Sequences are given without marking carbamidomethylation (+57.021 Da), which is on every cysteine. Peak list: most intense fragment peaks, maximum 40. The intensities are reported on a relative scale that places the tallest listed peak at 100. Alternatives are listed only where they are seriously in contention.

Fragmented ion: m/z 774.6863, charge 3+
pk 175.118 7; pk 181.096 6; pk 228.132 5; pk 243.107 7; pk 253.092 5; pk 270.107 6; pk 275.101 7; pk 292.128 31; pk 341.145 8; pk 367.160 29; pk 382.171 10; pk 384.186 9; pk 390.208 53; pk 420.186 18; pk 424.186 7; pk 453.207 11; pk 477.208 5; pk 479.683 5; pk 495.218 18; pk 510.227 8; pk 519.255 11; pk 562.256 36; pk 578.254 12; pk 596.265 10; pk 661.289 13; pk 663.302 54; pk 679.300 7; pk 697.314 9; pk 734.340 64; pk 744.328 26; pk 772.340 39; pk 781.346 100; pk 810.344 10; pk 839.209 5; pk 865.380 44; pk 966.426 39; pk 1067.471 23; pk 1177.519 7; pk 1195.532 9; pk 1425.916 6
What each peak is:
175.12 y1
390.21 y4
562.26 y6
663.30 y7
734.34 y8
865.38 y9
966.43 y10
1067.47 y11
1195.53 y12
781.35 y16 2+
292.13 b2
420.19 b3
519.26 b4
424.19 y9-H2O 2+
1177.52 y12-H2O
772.34 y16-H2O 2+
275.10 b2-NH3
744.33 b7-NH3
228.13 internal-QV
243.11 internal-NGA
270.11 internal-GPD
341.15 internal-PDQ
367.16 internal-PGPD
495.22 internal-PGPDQ
596.27 internal-PGPDQT
Rank 1: YQQVNGAPGPDQTTMATGDAGSR - 99%
PTMs: none | Intensity explained: 85% | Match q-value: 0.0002 | Protein: Superoxide dismutase [Cu-Zn] (sodC, A0QQQ1) | Position in protein: 205-227 | Taxon: Mycolicibacterium smegmatis | Order not shown by the fragments: Y1-Q2, N5-A7, P8-D11, G18-D19, A20-S22

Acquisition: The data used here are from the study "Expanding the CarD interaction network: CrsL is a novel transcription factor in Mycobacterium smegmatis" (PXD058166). The specimen is from Mycolicibacterium smegmatis. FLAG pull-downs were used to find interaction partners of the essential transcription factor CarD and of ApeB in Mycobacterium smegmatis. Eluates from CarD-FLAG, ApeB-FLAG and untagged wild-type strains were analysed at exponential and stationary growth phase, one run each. The peptides result from digestion with trypsin. Spectra from Orbitrap Fusion Lumos, fragmentation method HCD.